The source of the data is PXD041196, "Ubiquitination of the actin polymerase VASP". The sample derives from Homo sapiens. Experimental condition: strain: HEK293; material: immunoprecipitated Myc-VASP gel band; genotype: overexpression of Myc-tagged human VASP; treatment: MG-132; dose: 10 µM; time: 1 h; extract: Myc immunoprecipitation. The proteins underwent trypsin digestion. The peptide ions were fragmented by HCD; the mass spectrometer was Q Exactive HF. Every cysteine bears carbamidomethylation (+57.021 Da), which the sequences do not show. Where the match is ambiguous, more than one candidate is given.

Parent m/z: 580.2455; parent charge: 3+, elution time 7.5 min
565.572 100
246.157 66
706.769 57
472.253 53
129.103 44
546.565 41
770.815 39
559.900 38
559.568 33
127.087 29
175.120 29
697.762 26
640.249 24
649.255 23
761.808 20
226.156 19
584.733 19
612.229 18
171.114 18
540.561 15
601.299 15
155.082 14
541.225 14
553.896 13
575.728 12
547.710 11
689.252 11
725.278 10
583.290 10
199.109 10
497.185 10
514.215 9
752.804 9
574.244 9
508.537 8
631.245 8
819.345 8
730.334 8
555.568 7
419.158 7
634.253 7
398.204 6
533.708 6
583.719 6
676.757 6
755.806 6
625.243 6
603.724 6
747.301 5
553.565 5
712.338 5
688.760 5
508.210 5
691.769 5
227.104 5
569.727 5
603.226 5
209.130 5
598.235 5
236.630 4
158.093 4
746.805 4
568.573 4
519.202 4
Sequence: TPKDESANQEEPEAR with a calcium ion in place of two protons (+37.947 Da); the site is not settled [90%]
Protein: Vasodilator-stimulated phosphoprotein (VASP, P50552)
Observed mass: 1737.715 Da
Peak assignments:
* 158.09 = y1-NH3
* 171.11 = a2
* 175.12 = y1
* 199.11 = b2
* 226.16 = internal PK
* 227.10 = internal EP
* 236.63 = y4++
* 246.16 = y2
* 472.25 = y4
* 497.19 = y8-NH3++
* 514.22 = y13+++
* 546.57 = y14+++
* 569.73 = b10++
* 574.24 = p-H2O+++
* 575.73 = y10-H2O++
* 583.29 = y5-H2O
* 584.73 = y10++
* 601.30 = y5
* 625.24 = b11-H2O++
* 640.25 = y11-H2O++
* 649.26 = y11++
* 697.76 = y12-H2O++
* 706.77 = y12++
* 761.81 = y13-H2O++
* 770.82 = y13++
* 819.35 = y14++